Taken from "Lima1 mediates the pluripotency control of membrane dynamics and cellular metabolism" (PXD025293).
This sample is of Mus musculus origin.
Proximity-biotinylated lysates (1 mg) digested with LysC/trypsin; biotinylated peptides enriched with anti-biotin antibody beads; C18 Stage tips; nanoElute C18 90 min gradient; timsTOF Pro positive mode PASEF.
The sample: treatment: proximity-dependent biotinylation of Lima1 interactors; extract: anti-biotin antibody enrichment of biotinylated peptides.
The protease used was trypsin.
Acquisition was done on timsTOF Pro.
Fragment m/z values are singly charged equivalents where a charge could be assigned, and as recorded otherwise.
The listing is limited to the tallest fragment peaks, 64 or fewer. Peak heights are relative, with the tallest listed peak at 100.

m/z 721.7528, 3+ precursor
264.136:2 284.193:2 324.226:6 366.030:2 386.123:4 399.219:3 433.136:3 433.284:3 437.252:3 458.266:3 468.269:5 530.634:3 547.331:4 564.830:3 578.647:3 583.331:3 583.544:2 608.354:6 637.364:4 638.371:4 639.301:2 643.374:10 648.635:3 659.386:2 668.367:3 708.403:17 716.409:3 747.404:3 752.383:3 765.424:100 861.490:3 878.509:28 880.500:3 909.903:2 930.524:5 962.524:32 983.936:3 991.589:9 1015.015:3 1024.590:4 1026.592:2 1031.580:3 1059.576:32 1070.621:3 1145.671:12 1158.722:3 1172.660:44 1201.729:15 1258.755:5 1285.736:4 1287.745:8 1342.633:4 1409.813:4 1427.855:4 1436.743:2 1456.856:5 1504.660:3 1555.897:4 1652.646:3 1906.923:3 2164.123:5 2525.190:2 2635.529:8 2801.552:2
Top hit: PLLFHPAWPLLLGATLTFR
Conf.: 99%
Chemical formula: C108H163N25O22
Theoretical neutral mass: 2162.2405 Da
Explained intensity: 66%
Bonds covered: 9 of 18
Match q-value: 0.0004
Source protein: TLC domain-containing protein 1 (Tlcd1, Q99JT6)
Protein's organism: Mus musculus
Precursor neutral mass: 2162.237 Da
Assignments: {"637.364": "y(5)", "708.403": "y(6)", "765.424": "y(7)", "878.509": "y(8)", "991.589": "y(9)", "1201.729": "y(11)", "1555.897": "y(14)", "324.226": "b(3)", "608.354": "b(5)", "962.524": "b(8)", "1059.576": "b(9)", "1172.660": "b(10)", "1285.736": "b(11)", "643.374": "b(11) 2+", "1024.590": "y(18)-H2O 2+", "1031.580": "a(9)"}